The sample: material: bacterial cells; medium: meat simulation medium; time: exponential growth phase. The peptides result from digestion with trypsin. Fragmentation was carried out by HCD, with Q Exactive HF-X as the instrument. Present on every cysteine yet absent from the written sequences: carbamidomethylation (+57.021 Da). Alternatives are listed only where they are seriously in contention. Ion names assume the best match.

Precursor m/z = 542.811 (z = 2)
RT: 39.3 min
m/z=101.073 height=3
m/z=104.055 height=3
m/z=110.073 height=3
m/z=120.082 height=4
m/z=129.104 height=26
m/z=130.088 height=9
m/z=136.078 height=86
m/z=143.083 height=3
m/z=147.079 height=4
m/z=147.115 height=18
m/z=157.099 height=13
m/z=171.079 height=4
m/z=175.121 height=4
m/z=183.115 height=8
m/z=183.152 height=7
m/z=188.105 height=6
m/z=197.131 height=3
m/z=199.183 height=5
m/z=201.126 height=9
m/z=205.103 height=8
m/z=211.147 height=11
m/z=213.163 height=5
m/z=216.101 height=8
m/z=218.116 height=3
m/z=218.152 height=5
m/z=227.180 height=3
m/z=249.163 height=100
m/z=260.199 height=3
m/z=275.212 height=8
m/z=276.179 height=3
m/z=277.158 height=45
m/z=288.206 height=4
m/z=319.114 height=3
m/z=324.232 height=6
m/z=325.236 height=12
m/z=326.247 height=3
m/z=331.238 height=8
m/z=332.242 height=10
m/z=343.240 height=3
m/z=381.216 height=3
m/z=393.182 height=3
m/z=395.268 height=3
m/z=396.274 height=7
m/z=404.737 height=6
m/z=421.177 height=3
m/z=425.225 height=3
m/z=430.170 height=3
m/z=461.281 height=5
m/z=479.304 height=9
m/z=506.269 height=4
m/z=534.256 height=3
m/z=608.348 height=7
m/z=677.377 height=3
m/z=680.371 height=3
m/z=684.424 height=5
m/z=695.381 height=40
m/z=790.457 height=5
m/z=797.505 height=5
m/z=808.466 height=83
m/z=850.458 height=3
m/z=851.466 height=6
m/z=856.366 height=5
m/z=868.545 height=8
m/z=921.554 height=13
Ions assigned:
y1	147.115
y2	275.212
y4	479.304
y5	608.348
y6	695.381
y7	808.466
y7++	404.737
y8	921.554
y8++	461.281
b2	277.158
y1-H2O	129.104
y1-NH3	130.088
y6-H2O	677.377
y7-H2O	790.457
a2	249.163
int LS-H2O	183.115
int LL-CO	199.183
int LS	201.126
int LL	227.180
int SEGF	421.177
Imm-F	120.082
Imm-Y	136.078
Call: YLLSEGFKK (secure, 99%)
Molecular formula: C52H81N11O14; Theoretical neutral mass: 1083.5964 Da; Explained intensity: 70%; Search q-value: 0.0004; Neutral mass: 1083.607 Da